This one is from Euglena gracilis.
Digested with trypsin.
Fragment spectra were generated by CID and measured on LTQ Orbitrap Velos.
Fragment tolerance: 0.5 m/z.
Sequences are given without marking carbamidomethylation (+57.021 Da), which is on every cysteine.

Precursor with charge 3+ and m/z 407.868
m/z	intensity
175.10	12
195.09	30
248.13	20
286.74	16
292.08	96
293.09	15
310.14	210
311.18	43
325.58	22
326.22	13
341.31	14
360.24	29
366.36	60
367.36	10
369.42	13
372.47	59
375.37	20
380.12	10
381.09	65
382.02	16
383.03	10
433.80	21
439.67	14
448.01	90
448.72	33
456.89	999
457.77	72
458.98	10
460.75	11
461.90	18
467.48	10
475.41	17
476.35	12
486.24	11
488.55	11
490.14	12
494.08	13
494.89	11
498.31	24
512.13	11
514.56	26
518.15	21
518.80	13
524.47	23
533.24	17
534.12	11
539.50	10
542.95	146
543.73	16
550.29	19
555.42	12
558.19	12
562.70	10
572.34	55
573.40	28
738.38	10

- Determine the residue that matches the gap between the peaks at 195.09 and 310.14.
  A residue mass of 115.03, that of aspartate (D), matches the observed gap of 115.05.

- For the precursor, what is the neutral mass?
  Using (m/z − 1.00728) × 3, the mass is 1220.582 Da.

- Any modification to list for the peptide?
  No, none.

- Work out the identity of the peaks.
  572.34 -> y4, 456.89 -> y7 2+, 514.56 -> y8 2+, 542.95 -> y9 2+, 195.09 -> b2, 310.14 -> b3, 325.58 -> b6 2+, 524.47 -> b9 2+, 448.01 -> y7-H2O 2+, 292.08 -> b3-H2O

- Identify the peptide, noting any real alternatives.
  HGDPSRPWNR
Match confidence: confident